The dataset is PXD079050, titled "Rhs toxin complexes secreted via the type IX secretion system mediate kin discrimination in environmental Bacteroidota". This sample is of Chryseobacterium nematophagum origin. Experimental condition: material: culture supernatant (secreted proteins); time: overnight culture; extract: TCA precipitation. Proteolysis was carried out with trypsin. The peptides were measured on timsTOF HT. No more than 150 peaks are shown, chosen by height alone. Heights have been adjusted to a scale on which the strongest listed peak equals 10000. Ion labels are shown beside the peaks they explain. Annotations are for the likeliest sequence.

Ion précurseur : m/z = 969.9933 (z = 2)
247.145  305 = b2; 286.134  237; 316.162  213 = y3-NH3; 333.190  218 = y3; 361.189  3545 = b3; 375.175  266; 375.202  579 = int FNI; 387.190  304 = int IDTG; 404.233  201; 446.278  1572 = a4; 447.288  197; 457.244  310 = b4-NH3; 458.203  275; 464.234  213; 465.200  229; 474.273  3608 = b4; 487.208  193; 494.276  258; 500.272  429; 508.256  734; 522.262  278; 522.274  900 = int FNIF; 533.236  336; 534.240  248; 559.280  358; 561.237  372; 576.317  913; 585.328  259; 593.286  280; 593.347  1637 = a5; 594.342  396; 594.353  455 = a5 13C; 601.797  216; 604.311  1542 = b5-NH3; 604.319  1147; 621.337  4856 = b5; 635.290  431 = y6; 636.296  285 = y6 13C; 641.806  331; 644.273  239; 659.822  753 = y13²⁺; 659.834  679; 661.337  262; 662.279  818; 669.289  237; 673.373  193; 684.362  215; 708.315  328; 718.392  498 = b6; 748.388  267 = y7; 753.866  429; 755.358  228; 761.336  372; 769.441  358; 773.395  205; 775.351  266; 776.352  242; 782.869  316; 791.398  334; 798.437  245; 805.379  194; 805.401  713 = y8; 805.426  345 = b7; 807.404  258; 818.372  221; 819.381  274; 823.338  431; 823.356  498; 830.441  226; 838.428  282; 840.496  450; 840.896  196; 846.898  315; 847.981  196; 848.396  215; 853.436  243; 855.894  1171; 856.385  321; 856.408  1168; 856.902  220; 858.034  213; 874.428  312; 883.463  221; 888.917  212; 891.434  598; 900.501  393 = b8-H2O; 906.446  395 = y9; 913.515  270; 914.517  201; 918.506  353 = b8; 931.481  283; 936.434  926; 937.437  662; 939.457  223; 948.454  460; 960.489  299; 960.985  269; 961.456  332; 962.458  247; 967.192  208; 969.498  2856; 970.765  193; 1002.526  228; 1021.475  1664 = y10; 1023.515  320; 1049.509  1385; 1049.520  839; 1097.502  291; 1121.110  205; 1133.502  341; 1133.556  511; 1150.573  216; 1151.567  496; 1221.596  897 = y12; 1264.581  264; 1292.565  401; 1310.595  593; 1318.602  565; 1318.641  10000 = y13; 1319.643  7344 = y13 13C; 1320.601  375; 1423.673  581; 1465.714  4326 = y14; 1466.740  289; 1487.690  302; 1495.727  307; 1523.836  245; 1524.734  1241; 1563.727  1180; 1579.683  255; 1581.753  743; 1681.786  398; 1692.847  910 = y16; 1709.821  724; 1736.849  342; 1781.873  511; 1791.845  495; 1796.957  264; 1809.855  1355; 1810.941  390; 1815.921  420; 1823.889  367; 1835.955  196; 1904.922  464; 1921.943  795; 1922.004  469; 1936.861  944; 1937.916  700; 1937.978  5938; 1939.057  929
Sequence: VFNIFPSIDTGIC[Carbamidomethyl]AASAR
Certainty: very high
Mods: carbamidomethylation on C13
Monoisotopic mass: 1937.9669 Da
Precursor mass error: +2.6 ppm
Backbone bonds with an ion: 12 of 17
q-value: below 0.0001
From protein: Thiol peroxidase (tpx, A0A3M7LAJ6)
Protein positions: 49-66
Measured neutral mass: 1937.972 Da